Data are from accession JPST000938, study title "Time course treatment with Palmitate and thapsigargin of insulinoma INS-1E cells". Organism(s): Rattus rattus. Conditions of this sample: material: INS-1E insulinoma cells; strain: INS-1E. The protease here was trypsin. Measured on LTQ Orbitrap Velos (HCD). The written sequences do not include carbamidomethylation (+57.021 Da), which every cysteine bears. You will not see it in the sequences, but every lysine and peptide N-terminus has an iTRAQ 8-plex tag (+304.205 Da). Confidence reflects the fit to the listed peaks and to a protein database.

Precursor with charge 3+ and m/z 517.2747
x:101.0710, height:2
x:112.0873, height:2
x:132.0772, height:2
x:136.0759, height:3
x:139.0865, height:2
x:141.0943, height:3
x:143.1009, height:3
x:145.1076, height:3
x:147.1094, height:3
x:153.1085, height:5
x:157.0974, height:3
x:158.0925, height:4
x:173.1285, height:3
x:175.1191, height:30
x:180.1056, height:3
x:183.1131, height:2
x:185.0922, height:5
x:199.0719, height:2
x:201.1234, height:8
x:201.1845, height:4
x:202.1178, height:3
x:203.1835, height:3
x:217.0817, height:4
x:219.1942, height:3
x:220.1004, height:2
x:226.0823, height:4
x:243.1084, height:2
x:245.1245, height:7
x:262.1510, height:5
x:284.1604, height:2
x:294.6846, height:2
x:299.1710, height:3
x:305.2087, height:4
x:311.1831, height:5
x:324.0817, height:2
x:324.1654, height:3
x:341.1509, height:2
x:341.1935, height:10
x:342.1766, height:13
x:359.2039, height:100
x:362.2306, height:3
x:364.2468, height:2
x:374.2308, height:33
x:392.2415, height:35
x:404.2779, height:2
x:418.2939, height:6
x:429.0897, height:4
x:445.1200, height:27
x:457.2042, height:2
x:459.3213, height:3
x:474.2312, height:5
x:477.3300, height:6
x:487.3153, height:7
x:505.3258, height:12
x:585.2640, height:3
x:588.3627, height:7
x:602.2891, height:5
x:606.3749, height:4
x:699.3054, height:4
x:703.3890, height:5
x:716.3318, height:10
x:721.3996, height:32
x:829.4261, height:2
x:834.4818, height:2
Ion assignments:
y3	359.2039
b1	392.2415
b4	721.3996
y1	175.1191
y3-NH3	342.1766
b2	505.3258
y6	716.3318
y3-H2O	341.1935
b2-H2O	487.3153
b3-H2O	588.3627
y2-NH3	245.1245
a2	477.3300
PS internal	185.0922
y5	602.2891
y4	474.2312
b4-H2O	703.3890
y2	262.1510
y6-NH3	699.3054
TD internal	217.0817
b3	606.3749
y1-NH3	158.0925
cleaved tag	305.2087
PS-CO internal	157.0974
y5-NH3	585.2640
y3++	180.1056
imm(R-NH3)	112.0873
a1	364.2468
b5	834.4818
TD-H2O internal	199.0719
NQ internal	243.1084
imm(Q)	101.0710
QDP internal	341.1509
y4-NH3	457.2042
Candidate sequences:
1. SLTDLNQDPSR | 0.99
PTMs: only the fixed ones; Formula: C57[13C]7H108N19[15N]O24; Monoisotopic mass: 1548.8051 Da; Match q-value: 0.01; Observed mass: 1548.802 Da; Order not shown by the fragments: none